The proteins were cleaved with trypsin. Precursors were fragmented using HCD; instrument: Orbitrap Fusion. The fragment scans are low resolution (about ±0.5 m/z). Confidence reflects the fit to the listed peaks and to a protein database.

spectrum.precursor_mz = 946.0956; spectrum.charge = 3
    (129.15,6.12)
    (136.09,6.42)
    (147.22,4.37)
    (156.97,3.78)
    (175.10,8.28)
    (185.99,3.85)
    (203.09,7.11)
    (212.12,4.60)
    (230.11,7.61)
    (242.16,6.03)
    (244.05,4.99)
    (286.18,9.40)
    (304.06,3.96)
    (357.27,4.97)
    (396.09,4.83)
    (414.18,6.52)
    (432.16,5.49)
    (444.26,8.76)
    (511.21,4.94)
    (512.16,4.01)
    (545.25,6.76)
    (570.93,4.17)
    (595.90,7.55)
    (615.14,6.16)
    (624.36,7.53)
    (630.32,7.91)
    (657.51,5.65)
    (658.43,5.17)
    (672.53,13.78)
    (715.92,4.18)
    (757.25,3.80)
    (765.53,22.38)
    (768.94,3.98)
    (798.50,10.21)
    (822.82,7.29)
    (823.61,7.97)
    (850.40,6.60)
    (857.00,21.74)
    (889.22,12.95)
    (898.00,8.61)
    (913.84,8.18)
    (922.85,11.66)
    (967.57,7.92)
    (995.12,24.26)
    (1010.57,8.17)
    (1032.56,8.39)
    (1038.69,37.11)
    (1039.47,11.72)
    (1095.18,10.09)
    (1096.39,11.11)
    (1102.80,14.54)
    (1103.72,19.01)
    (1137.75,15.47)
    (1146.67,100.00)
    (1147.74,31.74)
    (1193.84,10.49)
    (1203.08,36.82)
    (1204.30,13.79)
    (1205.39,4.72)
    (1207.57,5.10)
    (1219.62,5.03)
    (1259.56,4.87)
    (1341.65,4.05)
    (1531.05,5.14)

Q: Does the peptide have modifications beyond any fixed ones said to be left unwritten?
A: Nope.

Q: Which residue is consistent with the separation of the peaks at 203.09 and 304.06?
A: Spacing 100.97 -> threonine (T), residue mass 101.05.

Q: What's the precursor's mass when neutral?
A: 2835.265 Da, i.e. (m/z − 1.00728) × 3.

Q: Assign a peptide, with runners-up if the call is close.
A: DSTQLSESGSAEDADDLEIQDADIRR
Confidence: 99%

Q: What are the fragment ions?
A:
175.10  y1+
203.09  b2+
286.18  b3-H2O+
304.06  b3+
414.18  b4-H2O+
432.16  b4+
444.26  y3+
545.25  b5+
630.32  y5+
672.53  y11++
765.53  y13++
822.82  y14++
913.84  y16-H2O++
922.85  y16++
995.12  y18++
1038.69  y19++
1095.18  b21-H2O++
1102.80  y20++
1137.75  y21-H2O++
1146.67  y21++
1203.08  y22++

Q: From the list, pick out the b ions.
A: b2, b3, b4 and b5.

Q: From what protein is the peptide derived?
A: Run domain Beclin-1-interacting and cysteine-rich domain-containing protein (Rubcn, Q80U62), residues 561 to 586.

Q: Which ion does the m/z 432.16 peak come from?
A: mz=432.16; ion=b4+; description=the first 4 residues (DSTQ), charge 1+